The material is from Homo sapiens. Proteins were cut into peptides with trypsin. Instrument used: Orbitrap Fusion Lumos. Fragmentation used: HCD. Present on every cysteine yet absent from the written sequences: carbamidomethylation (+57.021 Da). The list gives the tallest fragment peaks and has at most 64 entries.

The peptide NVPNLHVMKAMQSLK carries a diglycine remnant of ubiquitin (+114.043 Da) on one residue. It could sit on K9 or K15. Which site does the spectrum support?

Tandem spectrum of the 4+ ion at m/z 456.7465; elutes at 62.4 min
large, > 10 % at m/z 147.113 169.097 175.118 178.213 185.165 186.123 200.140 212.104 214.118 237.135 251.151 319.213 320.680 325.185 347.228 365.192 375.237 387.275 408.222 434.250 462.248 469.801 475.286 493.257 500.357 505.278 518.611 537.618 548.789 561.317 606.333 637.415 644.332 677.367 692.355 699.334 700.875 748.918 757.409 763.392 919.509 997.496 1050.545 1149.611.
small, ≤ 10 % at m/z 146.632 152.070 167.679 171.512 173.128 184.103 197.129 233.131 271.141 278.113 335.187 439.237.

Ion evidence (y3 at 347.228, y5 at 606.333 and y6 at 677.367) fits K9, not K15. The location is K9: NVPNLHVMK[GG]AMQSLK.

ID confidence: high
Peak labels: [(186.123, "a2"), (606.333, "y5"), (677.367, "y6"), (462.248, "int. PNLH"), (561.317, "int. PNLHV"), (537.618, "y13(3+)"), (347.228, "y3"), (147.113, "y1"), (1050.545, "y8"), (692.355, "int. PNLHVM"), (757.409, "y12(2+)"), (365.192, "int. NLH"), (919.509, "y7"), (475.286, "y4"), (1149.611, "y9"), (493.257, "b12(3+)"), (505.278, "y12(3+)"), (214.118, "b2"), (325.185, "int. PNL")]